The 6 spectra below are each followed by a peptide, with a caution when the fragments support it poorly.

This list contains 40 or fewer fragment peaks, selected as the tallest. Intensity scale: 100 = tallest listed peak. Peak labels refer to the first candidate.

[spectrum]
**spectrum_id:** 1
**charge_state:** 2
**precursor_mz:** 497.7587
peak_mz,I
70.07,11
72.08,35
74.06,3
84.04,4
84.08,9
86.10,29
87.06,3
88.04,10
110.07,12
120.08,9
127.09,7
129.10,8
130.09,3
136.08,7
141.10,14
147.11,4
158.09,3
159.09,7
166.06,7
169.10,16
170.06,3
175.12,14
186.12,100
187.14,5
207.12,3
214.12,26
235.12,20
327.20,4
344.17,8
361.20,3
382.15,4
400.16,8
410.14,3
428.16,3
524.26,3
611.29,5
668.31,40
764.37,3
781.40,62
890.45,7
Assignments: 175.12 [y1], 361.20 [y2], 524.26 [y3], 611.29 [y4], 668.31 [y5], 781.40 [y6], 214.12 [b2], 327.20 [b3], 158.09 [y1-NH3], 344.17 [y2-NH3], 764.37 [y6-NH3], 87.06 [a1], 186.12 [a2], 72.08 [immonium V], 86.10 [immonium L/I], 136.08 [immonium Y], 159.09 [immonium W]
Candidate: NVLGSYWR (firm, 99%)
Matched intensity: 67%
Backbone bonds with an ion: 6 of 7
Observed mass: 993.503 Da
Stretches of unproven order: N1-V2

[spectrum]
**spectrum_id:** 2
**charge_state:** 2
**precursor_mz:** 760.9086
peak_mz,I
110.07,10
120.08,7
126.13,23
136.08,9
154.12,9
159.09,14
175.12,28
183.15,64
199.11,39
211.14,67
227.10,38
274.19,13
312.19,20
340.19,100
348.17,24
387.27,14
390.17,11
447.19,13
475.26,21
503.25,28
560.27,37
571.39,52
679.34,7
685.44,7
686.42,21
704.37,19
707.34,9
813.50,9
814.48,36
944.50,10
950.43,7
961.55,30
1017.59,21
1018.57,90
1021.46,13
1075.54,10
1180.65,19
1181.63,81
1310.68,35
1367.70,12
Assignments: 348.17 [b3], 944.50 [b8], 1075.54 [b9], 679.34 [b11-NH3 2+], 110.07 [immonium H], 159.09 [immonium W]
Candidate: [-17.0265]-QVHLQNIQMWIK (good, 90%)
Matched intensity: 7%
Backbone bonds with an ion: 3 of 11
Observed mass: 1519.803 Da
Stretches of unproven order: Q1-H3, L4-Q8, W10-K12

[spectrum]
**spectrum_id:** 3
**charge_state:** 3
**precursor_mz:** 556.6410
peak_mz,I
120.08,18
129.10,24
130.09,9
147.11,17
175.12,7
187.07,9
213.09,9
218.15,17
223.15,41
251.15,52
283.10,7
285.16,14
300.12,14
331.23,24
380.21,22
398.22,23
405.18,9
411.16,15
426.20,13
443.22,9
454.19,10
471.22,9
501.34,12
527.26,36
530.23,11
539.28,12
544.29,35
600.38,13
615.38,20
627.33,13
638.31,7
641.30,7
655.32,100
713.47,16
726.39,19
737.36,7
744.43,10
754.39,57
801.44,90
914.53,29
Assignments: 147.11 [y1], 218.15 [y2], 331.23 [y3], 501.34 [y5], 615.38 [y6], 744.43 [y7], 801.44 [y8], 914.53 [y9], 251.15 [b2], 398.22 [b3], 527.26 [b4], 655.32 [b5], 754.39 [b6], 129.10 [y1-H2O], 130.09 [y1-NH3], 380.21 [b3-H2O], 737.36 [b6-NH3], 223.15 [a2], 627.33 [a5], 726.39 [a6], 187.07 [internal GE], 285.16 [internal NGL], 405.18 [internal FEQ], 120.08 [immonium F]
Candidate: HIFEQVIGENGLLAK (firm, 99%)
Matched intensity: 78%
Backbone bonds with an ion: 12 of 14
Observed mass: 1666.901 Da
Stretches of unproven order: H1-I2, G11-L12

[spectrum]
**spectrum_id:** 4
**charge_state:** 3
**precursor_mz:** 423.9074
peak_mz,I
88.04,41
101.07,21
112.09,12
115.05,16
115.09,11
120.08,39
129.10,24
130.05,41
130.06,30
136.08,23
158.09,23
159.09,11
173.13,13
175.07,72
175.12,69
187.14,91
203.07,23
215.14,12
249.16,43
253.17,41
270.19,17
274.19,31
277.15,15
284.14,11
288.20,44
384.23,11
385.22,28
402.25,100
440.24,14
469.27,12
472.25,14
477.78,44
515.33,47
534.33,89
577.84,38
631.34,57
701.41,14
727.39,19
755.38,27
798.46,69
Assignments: 175.12 [y1], 274.19 [y2], 402.25 [y3], 515.33 [y4], 701.41 [y5], 798.46 [y6], 477.78 [y7 2+], 534.33 [y8 2+], 577.84 [y9 2+], 203.07 [b2], 472.25 [b4], 755.38 [b6], 158.09 [y1-NH3], 384.23 [y3-H2O], 385.22 [y3-NH3], 469.27 [y7-NH3 2+], 88.04 [a1], 175.07 [a2], 727.39 [a6], 270.19 [internal IR], 284.14 [internal PW], 440.24 [internal RPW], 101.07 [immonium Q], 112.09 [immonium R-NH3], 159.09 [immonium W]
Candidate: DSIRPWLQVR (firm, 99%)
Matched intensity: 63%
Backbone bonds with an ion: 9 of 9
Observed mass: 1268.700 Da
Stretches of unproven order: none

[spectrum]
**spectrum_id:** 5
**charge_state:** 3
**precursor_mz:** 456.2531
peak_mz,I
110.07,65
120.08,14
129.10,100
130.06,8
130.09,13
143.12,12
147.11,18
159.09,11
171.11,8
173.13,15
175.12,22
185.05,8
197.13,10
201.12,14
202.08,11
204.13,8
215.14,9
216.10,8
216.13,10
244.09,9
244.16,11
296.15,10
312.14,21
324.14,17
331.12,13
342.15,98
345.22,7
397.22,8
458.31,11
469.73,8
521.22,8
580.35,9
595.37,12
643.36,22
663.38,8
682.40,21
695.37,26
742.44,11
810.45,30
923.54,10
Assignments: 175.12 [y1], 345.22 [y3], 458.31 [y4], 595.37 [y5], 682.40 [y6], 810.45 [y7], 923.54 [y8], 201.12 [b2], 397.22 [y7-NH3 2+], 173.13 [a2], 331.12 [internal SNE], 110.07 [immonium H]
Candidate: LSNEIQSHLVAR (firm, 99%)
Matched intensity: 31%
Backbone bonds with an ion: 8 of 11
Observed mass: 1365.737 Da
Stretches of unproven order: L1-S2, N3-E4, V10-A11

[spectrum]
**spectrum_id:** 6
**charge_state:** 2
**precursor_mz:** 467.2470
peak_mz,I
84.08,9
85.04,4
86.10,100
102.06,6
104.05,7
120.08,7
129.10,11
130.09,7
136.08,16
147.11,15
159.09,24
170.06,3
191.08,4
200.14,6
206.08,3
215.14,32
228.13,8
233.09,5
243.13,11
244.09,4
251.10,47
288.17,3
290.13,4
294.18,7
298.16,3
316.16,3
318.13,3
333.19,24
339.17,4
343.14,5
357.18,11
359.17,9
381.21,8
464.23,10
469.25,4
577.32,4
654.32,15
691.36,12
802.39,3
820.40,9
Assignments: 147.11 [y1], 333.19 [y2], 464.23 [y3], 577.32 [y4], 691.36 [y5], 820.40 [y6], 243.13 [b2], 357.18 [b3], 129.10 [y1-H2O], 130.09 [y1-NH3], 316.16 [y2-NH3], 802.39 [y6-H2O], 339.17 [b3-H2O], 215.14 [a2], 200.14 [internal NI-CO], 228.13 [internal NI], 244.09 [internal EN], 290.13 [internal MW-CO], 318.13 [internal MW], 359.17 [internal NIM], 84.08 [immonium K-NH3], 86.10 [immonium L/I], 102.06 [immonium E], 104.05 [immonium M], 159.09 [immonium W]
Candidate: LENIMWK (tentative, 50%); alternatively LENLMWK (tentative, 50%)
These differ only by I and L, which have the same mass.
Observed mass: 932.479 Da

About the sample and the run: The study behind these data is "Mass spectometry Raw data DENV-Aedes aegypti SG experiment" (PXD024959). Species in the dataset: Aedes aegypti and Dengue virus. Proteins were subjected to digestion with trypsin.